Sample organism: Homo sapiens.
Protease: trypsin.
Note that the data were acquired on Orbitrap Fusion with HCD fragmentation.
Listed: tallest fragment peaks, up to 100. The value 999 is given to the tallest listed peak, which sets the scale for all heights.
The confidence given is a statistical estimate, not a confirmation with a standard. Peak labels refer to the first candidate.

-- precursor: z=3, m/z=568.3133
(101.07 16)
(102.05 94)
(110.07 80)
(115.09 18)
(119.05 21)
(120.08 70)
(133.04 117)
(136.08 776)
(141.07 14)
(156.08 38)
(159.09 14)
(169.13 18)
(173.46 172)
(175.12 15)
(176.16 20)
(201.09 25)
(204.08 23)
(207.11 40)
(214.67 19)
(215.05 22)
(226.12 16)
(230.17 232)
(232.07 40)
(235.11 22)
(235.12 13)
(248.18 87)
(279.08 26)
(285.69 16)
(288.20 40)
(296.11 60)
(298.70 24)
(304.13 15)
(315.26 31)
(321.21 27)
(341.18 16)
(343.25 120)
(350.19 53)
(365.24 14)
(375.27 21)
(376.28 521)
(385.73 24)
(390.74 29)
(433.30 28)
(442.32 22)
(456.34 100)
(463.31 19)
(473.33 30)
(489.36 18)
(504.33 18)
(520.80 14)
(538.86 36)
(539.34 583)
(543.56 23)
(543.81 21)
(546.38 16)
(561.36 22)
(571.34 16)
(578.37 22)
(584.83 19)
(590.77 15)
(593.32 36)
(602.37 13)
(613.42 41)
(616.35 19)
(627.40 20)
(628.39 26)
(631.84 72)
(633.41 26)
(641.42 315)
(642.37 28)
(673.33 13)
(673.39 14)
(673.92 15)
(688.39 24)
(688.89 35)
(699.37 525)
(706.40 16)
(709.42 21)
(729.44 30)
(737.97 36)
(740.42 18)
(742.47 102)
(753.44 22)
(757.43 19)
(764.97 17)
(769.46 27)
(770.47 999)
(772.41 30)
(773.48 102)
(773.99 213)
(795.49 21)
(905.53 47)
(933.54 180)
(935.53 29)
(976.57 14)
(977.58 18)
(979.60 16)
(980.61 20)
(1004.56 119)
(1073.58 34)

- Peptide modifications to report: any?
  Yes. Modification list: a TMT 6/10/11-plex tag on the N-terminus, carbamidomethylation on C8 and a TMT 6/10/11-plex tag on K10.

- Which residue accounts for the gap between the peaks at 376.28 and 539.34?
  Subtraction gives 163.06, which matches the residue mass of tyrosine (Y) (163.06).

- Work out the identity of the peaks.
  376.28 y1
539.34 y2
699.37 y3
350.19 y3²⁺
343.25 b1
456.34 b2
641.42 b4
770.47 b5
1004.56 b7
753.44 b5-NH3
315.26 a1
613.42 a4
742.47 a5
201.09 int(AE)
204.08 int(AC[+57.0215]-CO)
207.11 int(YA-CO)
232.07 int(AC[+57.0215])
235.11 int(YA)
102.05 imm(E)
133.04 imm(C(cam))
136.08 imm(Y)
230.17 cleaved tag

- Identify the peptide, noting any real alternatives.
  [+229.1629]-LINAEYAC[+57.0215]YK[+229.1629] (confidence 99%)

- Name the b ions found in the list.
  b1, b2, b4, b5 and b7.

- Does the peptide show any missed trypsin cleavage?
  None were missed.